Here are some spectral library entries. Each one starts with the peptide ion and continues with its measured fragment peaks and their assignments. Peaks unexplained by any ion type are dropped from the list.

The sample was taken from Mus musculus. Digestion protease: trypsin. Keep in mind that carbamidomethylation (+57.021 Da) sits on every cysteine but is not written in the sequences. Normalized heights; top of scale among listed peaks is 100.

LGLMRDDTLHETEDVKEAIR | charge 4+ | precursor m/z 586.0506
102.055: I = 14 [imm. E]
110.071: I = 36 [imm. H]
143.117: I = 6 [a2]
175.119: I = 21 [y1]
308.692: I = 20 [y5(2+)]
358.226: I = 31 [y6(2+)]
359.238: I = 15 [y3]
442.893: I = 6 [y11(3+)]
480.258: I = 100 [y8(2+)]
488.283: I = 56 [y4]
576.796: I = 11 [b10(2+)]
595.305: I = 8 [y10(2+)]
616.377: I = 16 [y5]
641.314: I = 10 [b11(2+)]
663.834: I = 10 [y11(2+)]
801.389: I = 13 [b7]
813.872: I = 31 [b14(2+)]
830.463: I = 5 [y7]
902.439: I = 13 [b8]
959.508: I = 31 [y8]
987.527: I = 9 [a9]
1015.523: I = 21 [b9]
Chance of being right: 0.99

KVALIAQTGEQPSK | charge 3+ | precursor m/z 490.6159
101.071: I = 20 [imm. Q]
129.102: I = 94 [y1-18]
130.086: I = 56 [y1-17]
147.113: I = 100 [y1]
234.143: I = 8 [y2]
331.197: I = 37 [y3]
412.290: I = 23 [b4]
442.228: I = 13 [y4-17]
525.376: I = 28 [b5]
596.407: I = 11 [b6]
645.317: I = 22 [y6]
746.370: I = 29 [y7]
857.394: I = 11 [y8-17]
Chance of being right: 0.99

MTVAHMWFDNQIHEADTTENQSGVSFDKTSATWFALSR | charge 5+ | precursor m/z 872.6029
101.071: I = 22 [imm. Q]
102.055: I = 48 [imm. E]
120.081: I = 41 [imm. F]
159.092: I = 78 [imm. W]
175.119: I = 27 [y1]
243.108: I = 18 [int. NQ]
262.150: I = 19 [y2]
375.237: I = 32 [y3]
446.271: I = 78 [y4]
540.261: I = 26 [b5]
593.341: I = 95 [y5]
671.299: I = 21 [b6]
765.387: I = 20 [y13(2+)]
779.424: I = 48 [y6]
808.904: I = 48 [y14(2+)]
857.378: I = 21 [b7]
880.474: I = 28 [y7]
886.950: I = 75 [y16(2+)]
930.467: I = 100 [y17(2+)]
963.913: I = 50 [b16(2+)]
1005.441: I = 27 [b17-18(2+)]
1005.930: I = 20 [b17-17(2+)]
1014.448: I = 23 [b17(2+)]
1038.531: I = 36 [y9]
1055.965: I = 30 [b18-18(2+)]
1056.467: I = 43 [b18-18(2+) iso1]
1119.479: I = 18 [b9]
1120.479: I = 29 [b19-18(2+)]
1129.483: I = 39 [b19(2+)]
1139.582: I = 46 [y10]
1186.505: I = 20 [b20(2+)]
1322.577: I = 19 [b23(2+)]
Chance of being right: 0.99

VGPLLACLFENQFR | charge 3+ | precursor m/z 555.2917
102.055: I = 6 [imm. E]
120.081: I = 100 [imm. F]
129.102: I = 7 [a2]
133.043: I = 20 [imm. C(cam)]
155.081: I = 6 [int. GP]
157.097: I = 3 [b2]
158.092: I = 4 [y1-17]
175.119: I = 22 [y1]
183.149: I = 11 [int. PL-28]
199.180: I = 4 [int. LL-28]
211.144: I = 9 [int. PL]
227.174: I = 4 [int. LL]
232.075: I = 7 [int. AC]
243.108: I = 5 [int. NQ]
246.128: I = 9 [int. CL-28]
249.123: I = 5 [int. FE-28]
254.149: I = 6 [b3]
268.165: I = 9 [int. GPL]
274.122: I = 4 [int. CL]
277.119: I = 8 [int. FE]
305.162: I = 3 [y2-17]
322.183: I = 10 [y2]
324.227: I = 6 [int. PLL]
339.241: I = 6 [a4]
345.159: I = 8 [int. LAC]
367.233: I = 5 [b4]
381.249: I = 6 [int. GPLL]
395.265: I = 5 [int. PLLA]
450.245: I = 7 [y3]
480.319: I = 9 [b5]
523.358: I = 4 [a6]
547.261: I = 6 [y4-17]
551.354: I = 9 [b6]
564.288: I = 46 [y4]
668.383: I = 4 [int. PLLACL]
675.324: I = 9 [y5-18]
676.310: I = 11 [y5-17]
693.330: I = 68 [y5]
711.391: I = 11 [b7]
823.366: I = 7 [y6-17]
840.398: I = 59 [y6]
953.485: I = 15 [y7]
1113.510: I = 5 [y8]
1184.546: I = 5 [y9]
Chance of being right: 0.99